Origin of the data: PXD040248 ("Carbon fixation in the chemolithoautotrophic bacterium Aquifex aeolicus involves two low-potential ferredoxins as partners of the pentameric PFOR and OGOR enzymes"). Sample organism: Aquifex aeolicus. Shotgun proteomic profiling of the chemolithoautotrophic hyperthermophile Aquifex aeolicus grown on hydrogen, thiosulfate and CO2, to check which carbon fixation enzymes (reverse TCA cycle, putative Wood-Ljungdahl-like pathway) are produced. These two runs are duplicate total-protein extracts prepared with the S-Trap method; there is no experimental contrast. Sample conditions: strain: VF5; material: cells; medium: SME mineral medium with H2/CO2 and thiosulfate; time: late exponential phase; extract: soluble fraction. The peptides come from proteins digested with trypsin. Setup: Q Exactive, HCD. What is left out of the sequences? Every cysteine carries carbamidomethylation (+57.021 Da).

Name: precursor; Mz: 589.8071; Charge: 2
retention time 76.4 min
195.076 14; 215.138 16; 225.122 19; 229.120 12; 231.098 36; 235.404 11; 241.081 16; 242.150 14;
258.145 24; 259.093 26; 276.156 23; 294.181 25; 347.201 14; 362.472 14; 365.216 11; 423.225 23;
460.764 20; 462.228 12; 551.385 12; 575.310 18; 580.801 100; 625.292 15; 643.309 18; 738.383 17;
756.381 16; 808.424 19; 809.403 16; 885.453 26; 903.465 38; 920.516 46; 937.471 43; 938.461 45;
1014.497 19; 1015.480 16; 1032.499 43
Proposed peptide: EELDRIFEK
Probability correct: 98%
Mass error: +1.5 ppm; Intensity explained: 64%; Cleavages seen: 5 of 8; Protein: 2-isopropylmalate synthase (leuA, O67862); Protein positions: 352-360
Annotation: y2 at 276.156, y3 at 423.225, y7 at 920.516, y7^2 at 460.764, b2 at 259.093, b5 at 643.309, b6 at 756.381, b7 at 903.465, b8 at 1032.499, y2-H2O at 258.145, b2-H2O at 241.081, b5-H2O at 625.292, b6-H2O at 738.383, b7-H2O at 885.453, b8-H2O at 1014.497, b8-NH3 at 1015.480, a2 at 231.098, p-H2O^2 at 580.801, internal LD at 229.120